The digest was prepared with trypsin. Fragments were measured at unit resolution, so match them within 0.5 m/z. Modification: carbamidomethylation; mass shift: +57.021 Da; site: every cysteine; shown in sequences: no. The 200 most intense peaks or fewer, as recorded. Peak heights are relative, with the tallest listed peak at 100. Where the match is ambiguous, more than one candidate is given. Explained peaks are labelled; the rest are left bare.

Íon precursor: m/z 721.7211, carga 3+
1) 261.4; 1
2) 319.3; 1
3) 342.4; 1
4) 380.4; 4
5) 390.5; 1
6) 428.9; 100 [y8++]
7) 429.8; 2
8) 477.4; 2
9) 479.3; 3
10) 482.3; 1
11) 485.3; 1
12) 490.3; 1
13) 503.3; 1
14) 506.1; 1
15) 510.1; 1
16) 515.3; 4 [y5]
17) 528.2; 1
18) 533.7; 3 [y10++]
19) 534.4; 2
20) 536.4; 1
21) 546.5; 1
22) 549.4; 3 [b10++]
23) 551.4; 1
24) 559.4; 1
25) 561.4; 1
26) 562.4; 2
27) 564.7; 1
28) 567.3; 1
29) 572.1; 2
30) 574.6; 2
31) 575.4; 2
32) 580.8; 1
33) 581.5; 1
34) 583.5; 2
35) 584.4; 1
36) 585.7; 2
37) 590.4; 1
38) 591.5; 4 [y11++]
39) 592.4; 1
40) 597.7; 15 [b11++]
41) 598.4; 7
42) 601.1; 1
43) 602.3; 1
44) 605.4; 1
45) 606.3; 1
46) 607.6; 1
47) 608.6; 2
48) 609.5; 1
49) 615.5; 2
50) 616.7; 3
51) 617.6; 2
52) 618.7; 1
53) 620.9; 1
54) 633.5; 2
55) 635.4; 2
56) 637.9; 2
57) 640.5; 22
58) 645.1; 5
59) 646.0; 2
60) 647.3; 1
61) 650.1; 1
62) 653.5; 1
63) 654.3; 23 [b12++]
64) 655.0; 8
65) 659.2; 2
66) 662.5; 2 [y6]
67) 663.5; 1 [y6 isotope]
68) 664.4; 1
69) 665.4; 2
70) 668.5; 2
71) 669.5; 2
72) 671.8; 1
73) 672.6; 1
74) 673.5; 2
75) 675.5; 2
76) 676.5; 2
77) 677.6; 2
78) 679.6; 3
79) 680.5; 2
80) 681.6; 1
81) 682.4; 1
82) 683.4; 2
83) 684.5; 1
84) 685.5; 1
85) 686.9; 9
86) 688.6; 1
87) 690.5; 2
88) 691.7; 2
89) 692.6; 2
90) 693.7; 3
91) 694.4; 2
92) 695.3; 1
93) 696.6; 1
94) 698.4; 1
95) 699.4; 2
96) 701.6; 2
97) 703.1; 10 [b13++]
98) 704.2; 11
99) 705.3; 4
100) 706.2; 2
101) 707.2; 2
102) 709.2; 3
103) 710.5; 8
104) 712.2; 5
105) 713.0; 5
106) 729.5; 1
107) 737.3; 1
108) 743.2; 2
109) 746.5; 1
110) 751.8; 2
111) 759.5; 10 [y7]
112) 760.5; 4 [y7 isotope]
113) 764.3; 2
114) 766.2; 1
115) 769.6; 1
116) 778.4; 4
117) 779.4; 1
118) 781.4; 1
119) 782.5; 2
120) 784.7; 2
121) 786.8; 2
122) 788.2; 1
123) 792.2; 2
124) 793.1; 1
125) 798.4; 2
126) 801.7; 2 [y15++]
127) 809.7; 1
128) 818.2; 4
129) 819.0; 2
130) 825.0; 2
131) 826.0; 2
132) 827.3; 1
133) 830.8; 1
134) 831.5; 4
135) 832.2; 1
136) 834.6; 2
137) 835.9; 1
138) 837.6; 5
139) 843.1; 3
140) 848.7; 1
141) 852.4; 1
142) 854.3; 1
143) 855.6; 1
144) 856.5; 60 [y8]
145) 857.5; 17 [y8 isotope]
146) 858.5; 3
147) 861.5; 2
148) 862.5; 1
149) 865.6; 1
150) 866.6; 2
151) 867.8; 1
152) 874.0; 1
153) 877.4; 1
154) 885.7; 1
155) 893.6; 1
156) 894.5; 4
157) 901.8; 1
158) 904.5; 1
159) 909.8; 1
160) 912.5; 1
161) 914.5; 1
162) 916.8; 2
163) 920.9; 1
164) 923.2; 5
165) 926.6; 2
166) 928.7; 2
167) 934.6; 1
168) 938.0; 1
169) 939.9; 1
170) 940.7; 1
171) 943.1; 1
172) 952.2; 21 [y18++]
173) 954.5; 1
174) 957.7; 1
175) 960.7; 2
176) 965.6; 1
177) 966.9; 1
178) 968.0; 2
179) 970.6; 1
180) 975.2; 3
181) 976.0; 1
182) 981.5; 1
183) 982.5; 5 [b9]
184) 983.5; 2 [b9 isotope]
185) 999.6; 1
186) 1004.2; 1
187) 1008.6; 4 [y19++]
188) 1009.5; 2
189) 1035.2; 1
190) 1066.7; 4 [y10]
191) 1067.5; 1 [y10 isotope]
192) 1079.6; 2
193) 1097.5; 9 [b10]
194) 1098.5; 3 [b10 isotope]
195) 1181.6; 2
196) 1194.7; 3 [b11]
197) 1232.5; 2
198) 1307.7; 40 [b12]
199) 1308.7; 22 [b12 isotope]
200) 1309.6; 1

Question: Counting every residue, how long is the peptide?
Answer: The peptide has 20 residues.

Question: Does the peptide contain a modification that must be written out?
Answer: No, there is none to report.

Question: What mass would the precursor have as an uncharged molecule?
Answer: Multiplying (m/z − 1.00728) by 3 gives a neutral mass of 2162.141 Da.

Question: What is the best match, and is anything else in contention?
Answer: {"FLADDVHAIDPLPPFPASIK": "near certain"}

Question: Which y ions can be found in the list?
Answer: y5, y6, y7, y8, y10, y11, y15, y18 and y19.

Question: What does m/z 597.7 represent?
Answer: m/z 597.7 is due to b11++, that is, the first 11 residues (FLADDVHAIDP), charge 2+.

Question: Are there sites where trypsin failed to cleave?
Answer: None were missed.